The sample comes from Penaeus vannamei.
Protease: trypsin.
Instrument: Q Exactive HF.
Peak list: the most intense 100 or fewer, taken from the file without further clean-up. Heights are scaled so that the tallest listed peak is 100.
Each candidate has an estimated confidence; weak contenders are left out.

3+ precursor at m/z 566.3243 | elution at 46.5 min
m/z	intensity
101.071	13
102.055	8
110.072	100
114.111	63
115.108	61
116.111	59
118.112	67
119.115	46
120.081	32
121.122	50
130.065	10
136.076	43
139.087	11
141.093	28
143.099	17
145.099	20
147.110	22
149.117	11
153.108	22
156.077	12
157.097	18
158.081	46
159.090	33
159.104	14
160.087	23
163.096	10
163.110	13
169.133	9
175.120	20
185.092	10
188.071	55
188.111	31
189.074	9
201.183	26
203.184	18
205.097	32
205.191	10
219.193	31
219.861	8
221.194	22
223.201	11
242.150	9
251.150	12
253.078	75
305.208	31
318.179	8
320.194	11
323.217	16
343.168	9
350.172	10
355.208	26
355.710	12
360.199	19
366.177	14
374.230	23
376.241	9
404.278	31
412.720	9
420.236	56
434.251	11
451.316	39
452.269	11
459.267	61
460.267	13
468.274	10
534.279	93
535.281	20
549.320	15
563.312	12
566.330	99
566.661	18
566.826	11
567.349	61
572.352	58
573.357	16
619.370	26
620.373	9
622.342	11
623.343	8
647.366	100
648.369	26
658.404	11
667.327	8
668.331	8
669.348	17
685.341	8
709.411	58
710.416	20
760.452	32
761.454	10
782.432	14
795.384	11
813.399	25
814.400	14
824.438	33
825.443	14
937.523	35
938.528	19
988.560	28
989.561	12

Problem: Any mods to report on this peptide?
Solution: Yes, namely an iTRAQ 8-plex tag on the N-terminus and deamidation on N6.

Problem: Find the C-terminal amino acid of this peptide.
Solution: It is arginine (R).

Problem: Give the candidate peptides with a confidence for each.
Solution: [iTRAQ8plex]-DNLILN[Deamidated]HLVQGR
Probability: 0.99
Could also be: none found

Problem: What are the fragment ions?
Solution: 175.120 [y1], 360.199 [y3], 459.267 [y4], 572.352 [y5], 709.411 [y6], 355.208 [y6 2+], 824.438 [y7], 412.720 [y7 2+], 937.523 [y8], 420.236 [b1], 534.279 [b2], 647.366 [b3], 760.452 [b4], 988.560 [b6], 563.312 [b7 2+], 343.168 [y3-NH3], 619.370 [a3], 566.330 [p 3+], 251.150 [internal-HL], 366.177 [internal-LN[Deamidated]H], 101.071 [Q immonium], 110.072 [H immonium], 114.111 [reporter], 115.108 [reporter], 116.111 [reporter], 118.112 [reporter], 119.115 [reporter], 121.122 [reporter], 355.710 [y6 2+ isotope], 460.267 [y4 isotope], 535.281 [b2 isotope], 566.661 [p 3+ isotope], 573.357 [y5 isotope], 620.373 [a3 isotope], 648.369 [b3 isotope], 710.416 [y6 isotope], 761.454 [b4 isotope], 825.443 [y7 isotope], 938.528 [y8 isotope], 989.561 [b6 isotope]

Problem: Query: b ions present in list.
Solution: b1, b2, b3, b4, b6 and b7.